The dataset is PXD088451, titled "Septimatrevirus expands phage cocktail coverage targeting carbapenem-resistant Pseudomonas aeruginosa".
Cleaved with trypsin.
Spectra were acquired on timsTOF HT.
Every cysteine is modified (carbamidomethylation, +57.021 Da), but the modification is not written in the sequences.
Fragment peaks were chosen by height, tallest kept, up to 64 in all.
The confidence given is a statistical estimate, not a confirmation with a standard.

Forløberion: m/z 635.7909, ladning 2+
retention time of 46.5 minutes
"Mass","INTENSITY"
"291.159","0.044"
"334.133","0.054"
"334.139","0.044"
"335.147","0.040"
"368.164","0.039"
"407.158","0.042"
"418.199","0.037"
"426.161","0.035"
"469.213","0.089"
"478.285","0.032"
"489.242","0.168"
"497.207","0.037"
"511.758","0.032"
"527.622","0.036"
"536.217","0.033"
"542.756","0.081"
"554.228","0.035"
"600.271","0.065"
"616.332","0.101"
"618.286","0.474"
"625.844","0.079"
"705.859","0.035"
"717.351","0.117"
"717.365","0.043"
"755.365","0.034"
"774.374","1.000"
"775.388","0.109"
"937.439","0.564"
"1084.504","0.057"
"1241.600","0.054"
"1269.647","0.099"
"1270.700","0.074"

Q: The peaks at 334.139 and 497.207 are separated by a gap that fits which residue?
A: Observed 163.068, residue mass 163.063, matched to tyrosine (Y).

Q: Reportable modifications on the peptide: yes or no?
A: Modifications to report: none.

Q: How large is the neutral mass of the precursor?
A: Mass (neutral) 1269.567 Da, computed as (m/z − 1.00728) × 2.

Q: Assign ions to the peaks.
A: [(418.20, "y3"), (489.24, "y4"), (618.29, "y5"), (717.35, "y6"), (774.37, "y7"), (937.44, "y8"), (1084.50, "y9"), (542.76, "y9^2"), (600.27, "y10^2"), (334.14, "b3"), (497.21, "b4"), (554.23, "b5"), (536.22, "b5-H2O"), (368.16, "int. FYG")]

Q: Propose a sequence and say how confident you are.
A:
- ADFYGVEAQDR (confidence 99%)

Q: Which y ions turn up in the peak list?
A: y3, y4, y5, y6, y7, y8, y9 and y10.

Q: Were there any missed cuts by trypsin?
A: Missed sites: 0.

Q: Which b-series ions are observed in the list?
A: b3, b4 and b5.